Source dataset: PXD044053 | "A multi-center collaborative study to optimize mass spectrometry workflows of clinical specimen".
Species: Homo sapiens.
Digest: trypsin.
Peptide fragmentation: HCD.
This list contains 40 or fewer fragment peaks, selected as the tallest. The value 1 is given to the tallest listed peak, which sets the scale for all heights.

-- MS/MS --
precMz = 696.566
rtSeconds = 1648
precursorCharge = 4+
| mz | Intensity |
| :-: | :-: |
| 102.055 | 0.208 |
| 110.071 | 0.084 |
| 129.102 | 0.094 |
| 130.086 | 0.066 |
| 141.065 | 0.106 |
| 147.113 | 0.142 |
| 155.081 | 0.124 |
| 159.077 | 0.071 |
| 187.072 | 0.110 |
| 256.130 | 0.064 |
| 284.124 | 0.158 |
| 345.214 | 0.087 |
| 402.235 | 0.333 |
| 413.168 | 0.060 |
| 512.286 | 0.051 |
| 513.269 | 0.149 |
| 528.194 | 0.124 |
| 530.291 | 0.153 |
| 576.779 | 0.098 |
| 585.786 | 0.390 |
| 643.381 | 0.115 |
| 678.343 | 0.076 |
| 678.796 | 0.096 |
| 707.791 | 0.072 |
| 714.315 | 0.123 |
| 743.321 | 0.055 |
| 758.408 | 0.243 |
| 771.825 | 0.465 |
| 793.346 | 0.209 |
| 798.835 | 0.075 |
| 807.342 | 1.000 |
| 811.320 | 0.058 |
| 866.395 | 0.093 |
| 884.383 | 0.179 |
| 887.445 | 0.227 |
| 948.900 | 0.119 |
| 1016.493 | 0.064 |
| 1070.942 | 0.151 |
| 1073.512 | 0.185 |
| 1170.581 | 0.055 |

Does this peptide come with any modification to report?
No, there is none to report.

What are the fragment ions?
147.113 [y1 +K]; 345.214 [y3 +PT]; 402.235 [y4 +G]; 530.291 [y5 +Q]; 643.381 [y6 +I]; 758.408 [y7 +D]; 887.445 [y8 +E]; 1016.493 [y9 +E]; 1073.512 [y10 +G]; 1170.581 [y11 +P]; 585.786 [y11²⁺]; 866.395 [y26³⁺]; 187.072 [b2 +AD]; 811.320 [b8]; 707.791 [b14²⁺]; 743.321 [b15²⁺ +A]; 771.825 [b16²⁺ +G]; 807.342 [b17²⁺ +A]; 884.383 [b19²⁺ +PG]; 948.900 [b20²⁺ +E]; 1070.942 [b22²⁺ +ED]; 129.102 [y1-H2O]; 130.086 [y1-NH3]; 512.286 [y5-H2O]; 513.269 [y5-NH3]; 576.779 [y11-H2O²⁺]; 798.835 [b17-NH3²⁺]; 159.077 [a2]; 155.081 [internal PG]; 256.130 [internal GPT]; 284.124 [internal PGE]; 413.168 [internal PGEE]; 528.194 [internal PGEED]; 102.055 [immonium E]; 110.071 [immonium H]

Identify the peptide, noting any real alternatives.
ADASEAHESSSRGEAGAPGEEDIQGPTK - 0.99

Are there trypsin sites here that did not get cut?
1 in total, after R12.